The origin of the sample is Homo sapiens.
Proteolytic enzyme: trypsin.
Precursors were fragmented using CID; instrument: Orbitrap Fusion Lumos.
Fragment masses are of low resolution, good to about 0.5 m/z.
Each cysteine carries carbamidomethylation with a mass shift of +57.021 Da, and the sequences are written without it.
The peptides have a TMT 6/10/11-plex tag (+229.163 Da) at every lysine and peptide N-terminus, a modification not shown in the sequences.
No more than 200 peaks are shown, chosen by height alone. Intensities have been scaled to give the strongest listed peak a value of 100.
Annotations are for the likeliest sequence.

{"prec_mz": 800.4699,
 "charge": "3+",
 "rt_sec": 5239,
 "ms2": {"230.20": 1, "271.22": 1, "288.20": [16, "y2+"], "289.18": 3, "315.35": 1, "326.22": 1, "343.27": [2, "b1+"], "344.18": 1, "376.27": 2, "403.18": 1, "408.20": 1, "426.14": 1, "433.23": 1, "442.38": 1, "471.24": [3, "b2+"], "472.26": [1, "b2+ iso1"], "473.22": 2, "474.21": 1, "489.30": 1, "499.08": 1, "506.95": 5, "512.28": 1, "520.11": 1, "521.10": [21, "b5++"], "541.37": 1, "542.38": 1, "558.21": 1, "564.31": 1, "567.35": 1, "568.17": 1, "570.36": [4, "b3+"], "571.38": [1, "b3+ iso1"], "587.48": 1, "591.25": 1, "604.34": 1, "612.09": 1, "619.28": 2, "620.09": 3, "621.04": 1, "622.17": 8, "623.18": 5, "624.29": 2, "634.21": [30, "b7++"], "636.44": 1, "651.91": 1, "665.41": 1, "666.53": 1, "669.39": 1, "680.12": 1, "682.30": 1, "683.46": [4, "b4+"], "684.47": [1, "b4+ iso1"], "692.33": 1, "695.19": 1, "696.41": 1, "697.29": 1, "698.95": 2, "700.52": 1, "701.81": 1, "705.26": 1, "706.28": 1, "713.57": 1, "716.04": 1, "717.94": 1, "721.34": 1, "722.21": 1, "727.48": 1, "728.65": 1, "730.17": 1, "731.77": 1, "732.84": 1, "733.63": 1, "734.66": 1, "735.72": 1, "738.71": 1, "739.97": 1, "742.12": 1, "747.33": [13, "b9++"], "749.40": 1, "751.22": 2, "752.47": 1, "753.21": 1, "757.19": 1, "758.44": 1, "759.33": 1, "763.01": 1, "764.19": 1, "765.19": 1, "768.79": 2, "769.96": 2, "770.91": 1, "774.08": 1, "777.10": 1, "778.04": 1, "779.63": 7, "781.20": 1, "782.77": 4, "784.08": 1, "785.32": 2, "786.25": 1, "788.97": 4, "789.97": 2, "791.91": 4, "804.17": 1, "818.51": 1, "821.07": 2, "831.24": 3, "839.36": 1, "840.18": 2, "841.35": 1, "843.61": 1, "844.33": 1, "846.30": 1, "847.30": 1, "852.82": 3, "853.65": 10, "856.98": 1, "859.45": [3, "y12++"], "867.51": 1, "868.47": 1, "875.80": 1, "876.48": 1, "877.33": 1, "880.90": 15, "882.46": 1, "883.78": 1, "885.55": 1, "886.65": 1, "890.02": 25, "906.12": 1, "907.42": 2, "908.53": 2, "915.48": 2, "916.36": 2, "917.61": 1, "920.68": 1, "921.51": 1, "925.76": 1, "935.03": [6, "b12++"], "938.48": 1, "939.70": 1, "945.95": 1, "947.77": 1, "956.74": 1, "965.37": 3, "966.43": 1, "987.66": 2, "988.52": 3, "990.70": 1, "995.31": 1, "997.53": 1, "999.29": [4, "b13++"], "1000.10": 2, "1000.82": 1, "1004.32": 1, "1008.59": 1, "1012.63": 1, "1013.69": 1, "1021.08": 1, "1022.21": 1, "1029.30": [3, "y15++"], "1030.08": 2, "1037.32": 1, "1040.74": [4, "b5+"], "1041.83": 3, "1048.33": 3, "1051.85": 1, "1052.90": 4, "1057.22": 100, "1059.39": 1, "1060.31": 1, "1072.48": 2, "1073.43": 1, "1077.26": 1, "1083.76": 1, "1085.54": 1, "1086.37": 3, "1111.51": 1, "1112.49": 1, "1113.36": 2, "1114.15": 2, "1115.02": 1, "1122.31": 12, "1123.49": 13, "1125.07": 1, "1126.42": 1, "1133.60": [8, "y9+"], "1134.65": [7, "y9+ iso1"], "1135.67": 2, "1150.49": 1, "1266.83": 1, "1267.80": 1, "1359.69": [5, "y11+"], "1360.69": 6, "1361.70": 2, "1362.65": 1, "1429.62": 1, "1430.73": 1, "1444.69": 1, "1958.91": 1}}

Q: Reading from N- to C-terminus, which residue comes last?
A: Arginine (R)

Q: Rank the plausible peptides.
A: LQVLKPEPELVYEDLR
Estimated confidence: 99%
Other possibilities: -

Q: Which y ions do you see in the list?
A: y2, y9, y11, y12 and y15.

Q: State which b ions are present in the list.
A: b1, b2, b3, b4, b5, b7, b9, b12 and b13.

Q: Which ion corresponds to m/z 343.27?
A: At m/z 343.27 the ion is b1+, which denotes the first residue (L), charge 1+.

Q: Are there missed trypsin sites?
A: None present.